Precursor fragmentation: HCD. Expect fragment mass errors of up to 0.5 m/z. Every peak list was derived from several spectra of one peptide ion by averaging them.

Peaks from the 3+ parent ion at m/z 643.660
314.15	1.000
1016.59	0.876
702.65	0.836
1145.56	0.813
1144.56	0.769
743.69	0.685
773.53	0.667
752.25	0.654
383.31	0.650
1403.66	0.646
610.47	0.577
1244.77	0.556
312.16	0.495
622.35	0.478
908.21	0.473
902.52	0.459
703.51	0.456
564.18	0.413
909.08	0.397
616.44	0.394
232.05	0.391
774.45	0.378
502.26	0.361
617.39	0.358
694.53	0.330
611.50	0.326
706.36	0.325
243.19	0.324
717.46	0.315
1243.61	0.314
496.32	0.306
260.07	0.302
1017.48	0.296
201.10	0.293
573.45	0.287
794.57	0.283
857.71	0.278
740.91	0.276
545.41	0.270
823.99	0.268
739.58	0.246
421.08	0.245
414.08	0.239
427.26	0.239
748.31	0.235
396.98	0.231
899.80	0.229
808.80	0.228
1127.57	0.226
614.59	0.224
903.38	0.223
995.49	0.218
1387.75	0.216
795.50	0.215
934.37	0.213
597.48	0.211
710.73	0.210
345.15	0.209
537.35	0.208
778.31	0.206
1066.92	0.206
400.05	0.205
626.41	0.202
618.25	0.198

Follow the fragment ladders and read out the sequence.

The precursor m/z of 643.660 at charge 3+ translates to a neutral mass of 1927.958 Da.

y ions read from the C-terminal end; the starting point is water plus a proton (19.018):
y2 312.16: +293.14 = possibly H + R
y3 383.31: +71.15 = A
y4 496.32: +113.01 = L/I
y5 610.47: +114.15 = N
y6 773.53: +163.06 = Y
y7 902.52: +128.99 = E
y8 1016.59: +114.07 = N
y9 1144.56: +127.97 = K/Q
y10 1243.61: +99.05 = V
y? 1403.66: +160.05 = possibly C + G
Subtract the last y ion from the whole peptide (MH+): 525.31 = a gap (residues unknown)

b series (read from the N-terminus; start 1.007, a proton):
b? 314.15: +313.14 = a gap (residues unknown)
b? 427.26: +113.11 = L/I

Between the cleavages of b 427.26 and y 1403.66, by the precursor mass: 99.05 = V

These singly charged ions give only part of the sequence: <313.14>LV<160.05>V(K/Q)NEYNLA<293.14>. L = Leu or Ile.

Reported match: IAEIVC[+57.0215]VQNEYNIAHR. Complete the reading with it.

313.14: IAE, 313.164 by calculation
160.05: C[+57.0215], 160.031 by calculation
293.14: HR, 293.160 by calculation
Whole peptide: calculated 1927.957 Da, measured 1927.958.

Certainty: 99%
Annotated peaks: [(312.16, "y2"), (383.31, "y3"), (496.32, "y4"), (610.47, "y5"), (773.53, "y6"), (902.52, "y7"), (1016.59, "y8"), (1144.56, "y9"), (1243.61, "y10"), (622.35, "y10²⁺"), (1403.66, "y11"), (702.65, "y11²⁺"), (752.25, "y12²⁺"), (808.80, "y13²⁺"), (314.15, "b3"), (427.26, "b4"), (717.46, "b12²⁺"), (1127.57, "y9-NH3"), (774.45, "y6 iso1"), (903.38, "y7 iso1"), (1017.48, "y8 iso1")]